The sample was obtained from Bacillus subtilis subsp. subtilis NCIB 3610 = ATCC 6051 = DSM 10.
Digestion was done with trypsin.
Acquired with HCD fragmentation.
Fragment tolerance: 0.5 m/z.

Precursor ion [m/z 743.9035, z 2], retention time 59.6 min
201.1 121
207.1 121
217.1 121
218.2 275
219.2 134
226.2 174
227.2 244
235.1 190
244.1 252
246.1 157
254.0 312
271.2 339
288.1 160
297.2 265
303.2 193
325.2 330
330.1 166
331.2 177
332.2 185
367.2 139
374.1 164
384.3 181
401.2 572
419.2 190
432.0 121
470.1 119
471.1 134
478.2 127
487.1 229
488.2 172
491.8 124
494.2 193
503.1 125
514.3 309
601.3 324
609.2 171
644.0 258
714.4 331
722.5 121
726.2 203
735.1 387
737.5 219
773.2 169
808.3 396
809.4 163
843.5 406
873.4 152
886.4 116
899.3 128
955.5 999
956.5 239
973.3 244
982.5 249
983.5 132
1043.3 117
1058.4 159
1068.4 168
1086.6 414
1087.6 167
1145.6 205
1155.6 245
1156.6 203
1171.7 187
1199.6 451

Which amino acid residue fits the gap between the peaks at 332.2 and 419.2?
The two peaks differ by 87.0; this matches serine (S), residue mass 87.0.

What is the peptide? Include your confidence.
ALFSIFAQDYLAK (confidence 99%)

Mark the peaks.
201.1 y2-NH3
218.2 y2
331.2 y3
332.2 b3
401.2 b4-H2O
419.2 b4
478.2 y8 2+
494.2 y4
514.3 b5-H2O
609.2 y5
735.1 precursor-H2O 2+
737.5 y6
808.3 y7
809.4 y7 13C
955.5 y8
956.5 y8 13C
1068.4 y9
1155.6 y10

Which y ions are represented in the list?
y2, y3, y4, y5, y6, y7, y8, y9 and y10.

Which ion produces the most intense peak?
Ion: y8. m/z: 955.5. Corresponds to the last 8 residues (FAQDYLAK), charge 1+.

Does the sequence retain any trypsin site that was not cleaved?
No site was missed.

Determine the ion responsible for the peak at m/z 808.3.
m/z 808.3, ion y7, the last 7 residues (AQDYLAK), charge 1+.